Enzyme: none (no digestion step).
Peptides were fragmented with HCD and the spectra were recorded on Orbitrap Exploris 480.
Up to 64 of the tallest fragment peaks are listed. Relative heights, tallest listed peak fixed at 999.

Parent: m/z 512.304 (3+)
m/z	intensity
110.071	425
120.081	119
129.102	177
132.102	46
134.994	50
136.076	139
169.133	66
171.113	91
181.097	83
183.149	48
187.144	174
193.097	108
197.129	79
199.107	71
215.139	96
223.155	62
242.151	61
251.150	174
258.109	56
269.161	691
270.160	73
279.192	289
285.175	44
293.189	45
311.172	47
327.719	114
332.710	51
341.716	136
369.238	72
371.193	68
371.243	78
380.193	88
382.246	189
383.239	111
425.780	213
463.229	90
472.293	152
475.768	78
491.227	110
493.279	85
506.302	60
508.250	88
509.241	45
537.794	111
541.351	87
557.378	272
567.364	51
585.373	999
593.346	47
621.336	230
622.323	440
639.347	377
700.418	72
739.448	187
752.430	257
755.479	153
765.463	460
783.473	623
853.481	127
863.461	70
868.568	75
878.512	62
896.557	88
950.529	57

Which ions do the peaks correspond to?
110.071 = immonium H; 132.102 = y1; 171.113 = internal PT-CO; 181.097 = internal PT-H2O; 187.144 = a2; 197.129 = b2-H2O; 199.107 = internal PT; 215.139 = b2; 242.151 = internal LQ; 251.150 = y2-H2O; 258.109 = internal QE; 269.161 = y2; 293.189 = b5 2+; 311.172 = y5-H2O 2+; 332.710 = b6-H2O 2+; 341.716 = b6 2+; 371.193 = internal LQE; 371.243 = b3; 380.193 = internal ELH; 382.246 = y3; 383.239 = b7-H2O 2+; 472.293 = b4; 475.768 = y8 2+; 493.279 = y4-H2O; 506.302 = prec-H2O 3+; 508.250 = internal QELH; 557.378 = a5; 567.364 = b5-H2O; 585.373 = b5; 621.336 = y5-H2O; 622.323 = y5-NH3; 639.347 = y5; 752.430 = y6; 755.479 = a7; 765.463 = b7-H2O; 783.473 = b7; 853.481 = y7; 868.568 = a8; 896.557 = b8; 950.529 = y8

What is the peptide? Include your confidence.
TLRTLPTLQELHL
Posterior probability: 0.99

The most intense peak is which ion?
The signal at m/z 585.373 is annotated b5: the first 5 residues (TLRTL), charge 1+.